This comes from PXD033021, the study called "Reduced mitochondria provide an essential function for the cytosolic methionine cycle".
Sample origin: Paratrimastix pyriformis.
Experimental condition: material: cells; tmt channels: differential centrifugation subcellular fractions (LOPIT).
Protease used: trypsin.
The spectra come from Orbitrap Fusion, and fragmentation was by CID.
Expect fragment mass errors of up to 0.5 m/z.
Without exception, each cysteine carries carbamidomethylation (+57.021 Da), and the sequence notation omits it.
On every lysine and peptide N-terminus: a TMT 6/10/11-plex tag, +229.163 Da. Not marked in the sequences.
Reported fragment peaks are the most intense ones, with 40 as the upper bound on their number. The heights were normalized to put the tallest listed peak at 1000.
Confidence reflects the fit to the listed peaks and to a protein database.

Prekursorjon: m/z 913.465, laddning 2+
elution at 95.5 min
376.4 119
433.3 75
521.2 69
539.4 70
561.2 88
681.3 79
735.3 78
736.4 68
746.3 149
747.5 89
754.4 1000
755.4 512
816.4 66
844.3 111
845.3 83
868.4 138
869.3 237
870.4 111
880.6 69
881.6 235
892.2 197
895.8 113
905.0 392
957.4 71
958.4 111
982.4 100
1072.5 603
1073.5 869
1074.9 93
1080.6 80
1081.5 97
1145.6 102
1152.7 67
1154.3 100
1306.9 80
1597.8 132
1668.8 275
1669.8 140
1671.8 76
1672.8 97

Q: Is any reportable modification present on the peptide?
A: None to report.

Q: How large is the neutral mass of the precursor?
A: 1824.915 Da, the result of (m/z minus 1.00728) times 2.

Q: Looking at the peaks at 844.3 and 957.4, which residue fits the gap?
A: Gap of 113.1 observed, consistent with residue mass 113.1 for leucine or isoleucine (L/I).

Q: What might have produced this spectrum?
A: SGFCYIDGGTYK, probability 0.99

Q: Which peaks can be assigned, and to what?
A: 376.4: y1, 539.4: y2, 681.3: b4, 746.3: y11-H2O(2+), 754.4: y5, 755.4: y5 isotope, 816.4: a5, 844.3: b5, 869.3: y6, 870.4: y6 isotope, 957.4: b6, 982.4: y7, 1072.5: b7, 1145.6: y8

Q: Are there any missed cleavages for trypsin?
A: No missed sites.